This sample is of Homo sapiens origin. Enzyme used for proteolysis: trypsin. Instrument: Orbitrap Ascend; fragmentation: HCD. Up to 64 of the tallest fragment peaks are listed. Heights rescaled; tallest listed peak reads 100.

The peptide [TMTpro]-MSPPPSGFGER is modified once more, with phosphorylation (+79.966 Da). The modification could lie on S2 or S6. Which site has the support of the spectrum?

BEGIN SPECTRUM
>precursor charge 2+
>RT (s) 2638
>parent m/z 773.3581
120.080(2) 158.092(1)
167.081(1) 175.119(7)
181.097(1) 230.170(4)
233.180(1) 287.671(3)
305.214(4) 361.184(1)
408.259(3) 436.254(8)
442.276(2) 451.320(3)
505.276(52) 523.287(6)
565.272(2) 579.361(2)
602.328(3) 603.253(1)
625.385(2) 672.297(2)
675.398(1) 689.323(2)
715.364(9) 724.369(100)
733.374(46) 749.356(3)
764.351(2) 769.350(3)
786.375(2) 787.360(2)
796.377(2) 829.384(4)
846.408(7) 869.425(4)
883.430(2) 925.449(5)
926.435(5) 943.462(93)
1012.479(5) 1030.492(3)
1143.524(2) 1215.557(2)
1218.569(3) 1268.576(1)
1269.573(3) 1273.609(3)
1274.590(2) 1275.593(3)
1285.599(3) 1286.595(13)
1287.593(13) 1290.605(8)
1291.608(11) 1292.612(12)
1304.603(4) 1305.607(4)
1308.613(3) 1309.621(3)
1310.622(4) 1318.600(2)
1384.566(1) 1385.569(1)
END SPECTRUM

Ion(s) y7 at 749.356, y8 at 846.408 and y9 at 943.462: match for S2, no match for S6. S2 is the modified position, so the peptide reads [TMTpro]-MS[Phospho]PPPSGFGER.

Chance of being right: 99%
Fragment assignments:
- immonium F, 120.080
- y1-17, 158.092
- y1, 175.119
- tag ion, 305.214
- y3, 361.184
- a1, 408.259
- b1, 436.254
- b2-98, 505.276
- y5, 565.272
- b3-98, 602.328
- b2, 603.253
- prec-98(2+), 724.369
- y7, 749.356
- prec-18(2+), 764.351
- y8-17, 829.384
- y8, 846.408
- y9-18, 925.449
- y9-17, 926.435
- y9, 943.462
- y10-98, 1012.479
- b10-98, 1273.609